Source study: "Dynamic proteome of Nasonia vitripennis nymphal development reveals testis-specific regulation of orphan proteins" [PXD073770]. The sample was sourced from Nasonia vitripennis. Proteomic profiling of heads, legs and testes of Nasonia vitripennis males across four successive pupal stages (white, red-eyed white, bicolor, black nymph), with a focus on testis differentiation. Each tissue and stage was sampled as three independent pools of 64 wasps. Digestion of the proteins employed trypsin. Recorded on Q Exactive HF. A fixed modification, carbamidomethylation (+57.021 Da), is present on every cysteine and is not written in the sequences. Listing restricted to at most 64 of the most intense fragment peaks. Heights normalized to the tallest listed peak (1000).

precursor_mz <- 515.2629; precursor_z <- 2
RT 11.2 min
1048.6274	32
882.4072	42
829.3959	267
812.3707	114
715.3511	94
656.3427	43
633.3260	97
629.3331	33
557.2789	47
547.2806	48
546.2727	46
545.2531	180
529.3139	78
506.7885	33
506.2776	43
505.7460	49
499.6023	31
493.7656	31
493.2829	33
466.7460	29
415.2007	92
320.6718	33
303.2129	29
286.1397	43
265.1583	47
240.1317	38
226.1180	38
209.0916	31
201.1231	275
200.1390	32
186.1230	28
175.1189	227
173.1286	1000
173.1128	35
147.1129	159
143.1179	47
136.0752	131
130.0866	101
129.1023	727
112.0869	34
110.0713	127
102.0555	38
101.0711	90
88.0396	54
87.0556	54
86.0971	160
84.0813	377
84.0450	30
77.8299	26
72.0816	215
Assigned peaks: 173.1286 a2; 129.1023 y1-H2O; 84.0813 imm K-NH3; 201.1231 b2; 829.3959 y7; 72.0816 imm V; 545.2531 y4; 86.0971 imm L/I; 147.1129 y1; 110.0713 imm H; 812.3707 y7-NH3; 130.0866 y1-NH3; 715.3511 y6; 415.2007 y7^2; 87.0556 imm N; 320.6718 y5-H2O^2
Matches:
1) TVNGITCHK, fairly high, 95%
Elemental formula: C42H72N14O14S
Theoretical neutral mass: 1028.5073 Da
Precursor error: +3.8 ppm
Explained intensity: 70%
Cleavages seen: 4 of 8
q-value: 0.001
Neutral mass: 1028.511 Da
Order not shown by the fragments: T1-V2, G4-I5, T6-H8